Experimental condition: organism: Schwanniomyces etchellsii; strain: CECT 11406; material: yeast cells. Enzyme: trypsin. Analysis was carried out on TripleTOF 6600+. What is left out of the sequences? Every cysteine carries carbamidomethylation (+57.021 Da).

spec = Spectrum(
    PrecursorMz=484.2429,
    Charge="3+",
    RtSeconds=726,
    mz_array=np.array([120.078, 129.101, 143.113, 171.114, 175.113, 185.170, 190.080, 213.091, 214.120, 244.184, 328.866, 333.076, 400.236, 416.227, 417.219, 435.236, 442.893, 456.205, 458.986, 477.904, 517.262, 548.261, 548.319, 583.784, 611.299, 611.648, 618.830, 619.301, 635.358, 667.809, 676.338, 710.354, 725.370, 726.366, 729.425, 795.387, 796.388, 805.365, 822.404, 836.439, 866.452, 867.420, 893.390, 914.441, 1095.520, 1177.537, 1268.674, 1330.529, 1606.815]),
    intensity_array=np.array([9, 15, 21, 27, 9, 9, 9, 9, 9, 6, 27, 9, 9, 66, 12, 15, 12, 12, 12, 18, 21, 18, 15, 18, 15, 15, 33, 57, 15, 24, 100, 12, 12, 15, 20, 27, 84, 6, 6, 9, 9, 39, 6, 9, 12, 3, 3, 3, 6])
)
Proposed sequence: VNAACIENKEFR (confidence 0.90)
Bond coverage: 5 of 11; Order not shown by the fragments: C5-I6, E7-R12
Peak labels:
mz,ion
676.338,y(11)++
619.301,y(10)++
667.809,y(11)-NH3++
548.261,y(8)++
583.784,y(9)++
611.299,b(6)-H2O+
1095.520,y(8)+
120.078,F immonium
214.120,b(2)+
822.404,y(6)+